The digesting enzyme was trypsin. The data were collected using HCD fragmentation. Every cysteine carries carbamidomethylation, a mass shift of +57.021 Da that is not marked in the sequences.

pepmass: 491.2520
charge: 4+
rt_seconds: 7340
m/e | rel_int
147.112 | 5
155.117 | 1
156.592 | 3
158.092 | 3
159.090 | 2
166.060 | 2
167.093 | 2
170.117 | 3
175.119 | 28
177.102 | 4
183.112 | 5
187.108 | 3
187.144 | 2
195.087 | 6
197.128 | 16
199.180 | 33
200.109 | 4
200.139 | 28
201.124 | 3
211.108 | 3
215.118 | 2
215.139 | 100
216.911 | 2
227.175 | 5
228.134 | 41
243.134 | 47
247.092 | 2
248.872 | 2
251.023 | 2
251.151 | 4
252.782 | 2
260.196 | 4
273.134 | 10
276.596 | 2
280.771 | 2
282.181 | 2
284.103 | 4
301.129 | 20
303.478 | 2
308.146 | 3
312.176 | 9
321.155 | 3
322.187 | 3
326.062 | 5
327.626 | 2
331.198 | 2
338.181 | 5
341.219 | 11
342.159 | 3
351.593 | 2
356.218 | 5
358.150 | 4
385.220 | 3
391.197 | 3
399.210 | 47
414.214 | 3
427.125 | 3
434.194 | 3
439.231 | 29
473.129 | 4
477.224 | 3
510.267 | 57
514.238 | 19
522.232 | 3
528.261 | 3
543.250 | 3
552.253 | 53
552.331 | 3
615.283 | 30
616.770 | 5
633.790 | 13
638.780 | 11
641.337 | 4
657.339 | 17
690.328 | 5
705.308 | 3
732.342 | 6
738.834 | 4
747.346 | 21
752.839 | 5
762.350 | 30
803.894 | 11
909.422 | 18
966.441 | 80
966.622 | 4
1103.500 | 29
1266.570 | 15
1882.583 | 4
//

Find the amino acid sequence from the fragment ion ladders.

Neutral mass 1960.979 Da (precursor m/z 491.2520, 4+).

The y ions, taken from the C-terminus, build up from water plus a proton (19.018):
y1 175.119: +156.101 = R
y2 312.176: +137.057 = H
y3 399.210: +87.034 = S
y4 514.238: +115.028 = D
y5 615.283: +101.045 = T
y6 762.350: +147.067 = F
y7 909.422: +147.072 = F
y8 966.441: +57.019 = G
y9 1103.500: +137.059 = H
y10 1266.570: +163.070 = Y
Step from the final y ion to the whole peptide (MH+): 695.42 = residues not identified by this step

b ladder, read from the N-terminal end, beginning with a proton (1.007):
b2 243.134: +242.127 = a mass that would fit E + L/I, or K + N
b3 356.218: +113.084 = L/I

Joining the ladders at b 356.218 and y 1266.570: 340.21 = residues not identified by this step

So far the sequence reads [gap 242.127]L[gap 340.21]YHGFFTDSHR, with masses in place of the unread parts. Read L as L or I.

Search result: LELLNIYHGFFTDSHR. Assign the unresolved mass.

The gap of 242.127 is LE, calculated 242.127.
The gap of 340.21 is LNI, calculated 340.211.
Peptide mass: 1960.980 Da (calculated).

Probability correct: 99%
Fragment ions: y2++ at 156.592, y1-NH3 at 158.092, internal HG-CO at 167.093, y1 at 175.119, internal HG at 195.087, internal LL-CO at 199.180, y3++ at 200.109, internal LN-CO at 200.139, a2 at 215.139, internal LL at 227.175, internal LN at 228.134, b2 at 243.134, internal YH-CO at 273.134, internal YH at 301.129, y5++ at 308.146, y2 at 312.176, internal LLN at 341.219, b3 at 356.218, internal YHG at 358.150, internal NIY at 391.197, y3 at 399.210, internal IYH at 414.214, y4 at 514.238, y9-H2O++ at 543.250, y9++ at 552.253, y5 at 615.283, y10++ at 633.790, y11++ at 690.328, y12-NH3++ at 738.834, y12++ at 747.346, y6 at 762.350, y13++ at 803.894, y7 at 909.422, y8 at 966.441, y9 at 1103.500, y10 at 1266.570